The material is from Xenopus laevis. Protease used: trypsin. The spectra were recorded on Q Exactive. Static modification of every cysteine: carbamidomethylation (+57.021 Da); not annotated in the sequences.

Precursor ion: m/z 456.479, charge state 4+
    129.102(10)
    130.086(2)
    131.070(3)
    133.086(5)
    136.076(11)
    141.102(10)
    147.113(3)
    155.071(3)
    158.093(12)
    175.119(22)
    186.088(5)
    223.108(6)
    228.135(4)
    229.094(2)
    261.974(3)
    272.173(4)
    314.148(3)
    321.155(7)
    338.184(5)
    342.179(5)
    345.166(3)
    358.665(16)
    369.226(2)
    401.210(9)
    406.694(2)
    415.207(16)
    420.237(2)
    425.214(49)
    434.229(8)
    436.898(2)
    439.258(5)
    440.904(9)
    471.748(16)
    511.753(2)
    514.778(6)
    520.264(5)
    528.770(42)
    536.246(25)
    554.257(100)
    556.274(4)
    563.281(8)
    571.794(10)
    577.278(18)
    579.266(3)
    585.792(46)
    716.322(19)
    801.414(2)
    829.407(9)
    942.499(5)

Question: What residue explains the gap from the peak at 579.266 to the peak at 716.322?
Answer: The step is 137.056; histidine (H) has residue mass 137.059 and matches it.

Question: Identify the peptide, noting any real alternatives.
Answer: NAQHQHILNNVESYR (prob. 0.99)

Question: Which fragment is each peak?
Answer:
imm. Y 136.076
a2 158.093
y1 175.119
b2 186.088
internal LN 228.135
internal NN 229.094
b3 314.148
y2-NH3 321.155
y2 338.184
internal LNN 342.179
b6^2 358.665
b7-NH3^2 406.694
b7^2 415.207
y3 425.214
b8^2 471.748
b9^2 528.770
y4-H2O 536.246
y4 554.257
b10-NH3^2 577.278
b5 579.266
b10^2 585.792
b6 716.322
a7 801.414
b7 829.407
b8 942.499